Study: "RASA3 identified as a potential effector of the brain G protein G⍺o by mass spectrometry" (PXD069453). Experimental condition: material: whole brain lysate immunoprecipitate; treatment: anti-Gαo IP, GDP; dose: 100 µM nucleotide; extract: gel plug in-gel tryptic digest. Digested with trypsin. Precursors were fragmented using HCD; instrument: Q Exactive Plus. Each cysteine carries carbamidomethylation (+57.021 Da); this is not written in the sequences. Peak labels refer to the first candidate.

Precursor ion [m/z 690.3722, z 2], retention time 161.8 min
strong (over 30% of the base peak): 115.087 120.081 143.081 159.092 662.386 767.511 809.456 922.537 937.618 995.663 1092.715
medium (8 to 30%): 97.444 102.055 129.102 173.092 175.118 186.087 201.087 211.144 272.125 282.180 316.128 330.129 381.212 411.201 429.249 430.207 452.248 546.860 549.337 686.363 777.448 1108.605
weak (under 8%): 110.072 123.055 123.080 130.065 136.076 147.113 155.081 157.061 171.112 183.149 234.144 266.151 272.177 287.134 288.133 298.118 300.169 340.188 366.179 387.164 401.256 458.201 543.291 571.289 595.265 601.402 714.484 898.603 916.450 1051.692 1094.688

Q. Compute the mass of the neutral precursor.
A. With 1.00728 as the proton mass, (m/z − 1.00728) × 2 = 1378.730 Da.

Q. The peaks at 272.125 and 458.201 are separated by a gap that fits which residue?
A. The gap is 186.076, which matches tryptophan (W), residue mass 186.079.

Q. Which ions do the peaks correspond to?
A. 662.386 y_6; 809.456 y_7; 143.081 b_2; 159.092 Imm-W; 120.081 Imm-F; 115.087 a_2; 922.537 y_8; 201.087 internal AE; 282.180 internal PLA; 102.055 Imm-E; 272.125 b_3; 381.212 y_3; 173.092 internal AE-28; 452.248 y_4; 429.249 internal FPLA; 1108.605 y_9; 129.102 y_1-18; 316.128 internal EW; 211.144 internal PL; 430.207 a_4; 298.118 internal EW-18; 183.149 internal PL-28; 272.177 internal WL-28; 147.113 y_1; 234.144 y_2; 458.201 b_4; 288.133 internal EW-28; 571.289 b_5; 387.164 internal AEW; 543.291 a_5; 300.169 internal WL

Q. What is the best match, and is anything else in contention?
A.
  AAEWLFPLAFSK, very high

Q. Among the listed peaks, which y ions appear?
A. y1, y2, y3, y4, y6, y7, y8 and y9.

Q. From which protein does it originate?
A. NAD(+) hydrolase SARM1 (Sarm1, Q6PDS3), residues 250 to 261.